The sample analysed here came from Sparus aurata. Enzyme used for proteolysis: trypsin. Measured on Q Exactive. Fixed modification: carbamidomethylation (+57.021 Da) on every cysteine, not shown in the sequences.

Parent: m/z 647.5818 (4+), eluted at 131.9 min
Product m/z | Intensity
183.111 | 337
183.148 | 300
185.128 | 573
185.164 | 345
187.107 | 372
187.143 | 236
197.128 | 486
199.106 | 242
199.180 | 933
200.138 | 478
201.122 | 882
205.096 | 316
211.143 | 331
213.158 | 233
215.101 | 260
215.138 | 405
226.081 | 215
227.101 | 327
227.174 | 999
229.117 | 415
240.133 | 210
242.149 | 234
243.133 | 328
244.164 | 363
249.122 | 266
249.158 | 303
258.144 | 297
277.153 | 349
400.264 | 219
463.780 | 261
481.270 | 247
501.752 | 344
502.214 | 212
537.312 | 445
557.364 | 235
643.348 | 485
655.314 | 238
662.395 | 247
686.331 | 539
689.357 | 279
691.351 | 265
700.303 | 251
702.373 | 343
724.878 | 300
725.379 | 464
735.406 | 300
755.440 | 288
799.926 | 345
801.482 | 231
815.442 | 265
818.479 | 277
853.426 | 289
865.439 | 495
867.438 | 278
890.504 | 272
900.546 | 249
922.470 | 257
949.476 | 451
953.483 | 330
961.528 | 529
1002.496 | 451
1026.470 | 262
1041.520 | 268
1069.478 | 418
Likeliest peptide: IAKEEDPENLYLAVHYLEQNAK (high)
Modified residues: none
Chemical formula: C116H179N29O38
Calculated mass: 2586.2966 Da
Matched intensity: 29%
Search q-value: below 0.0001
Residues whose order the peaks leave open: I1-A2, K3-D6, P7-N9, L12-V14, L17-K22
Interpreted peaks:
- y6, 702.373
- y7 +Y, 865.439
- y8 +H, 1002.496
- y8^2, 501.752
- y11^2 +LAV, 643.348
- y12^2 +Y, 724.878
- b2 +IA, 185.128
- b6, 686.331
- b9 +PEN, 1026.470
- y2-18, 200.138
- y2-17, 201.122
- b5-18^2, 277.153
- b15-17^2, 853.426
- internal-KEED, 502.214
- y12^2+i, 725.379